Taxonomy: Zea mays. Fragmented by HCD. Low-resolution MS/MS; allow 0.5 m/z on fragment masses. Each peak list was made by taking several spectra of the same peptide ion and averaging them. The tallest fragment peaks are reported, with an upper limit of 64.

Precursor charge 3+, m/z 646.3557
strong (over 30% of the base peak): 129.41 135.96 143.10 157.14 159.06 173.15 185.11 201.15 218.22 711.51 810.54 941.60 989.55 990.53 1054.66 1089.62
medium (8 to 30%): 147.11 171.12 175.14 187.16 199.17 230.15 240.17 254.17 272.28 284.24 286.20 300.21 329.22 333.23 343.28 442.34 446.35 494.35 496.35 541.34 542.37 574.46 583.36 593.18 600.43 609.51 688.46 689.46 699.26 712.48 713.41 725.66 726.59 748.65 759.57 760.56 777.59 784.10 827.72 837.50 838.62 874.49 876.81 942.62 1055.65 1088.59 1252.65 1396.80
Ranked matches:
  IAVSAVDNIIMVHQIDAK 99%
Mods: none
Formula: C85H145N23O26S
Backbone bonds with an ion: 14 of 17
Labelled peaks: 147.11 y1 | 218.22 y2 | 333.23 y3 | 446.35 y4 | 574.46 y5 | 711.51 y6 | 810.54 y7 | 941.60 y8 | 1054.66 y9 | 1396.80 y12 | 699.26 y12^2 | 748.65 y13^2 | 784.10 y14^2 | 827.72 y15^2 | 185.11 b2 | 284.24 b3 | 541.34 b6 | 157.14 a2 | 343.28 a4 | 442.34 b5 or b9^2 | 712.48 y6 isotope | 942.62 y8 isotope | 1055.65 y9 isotope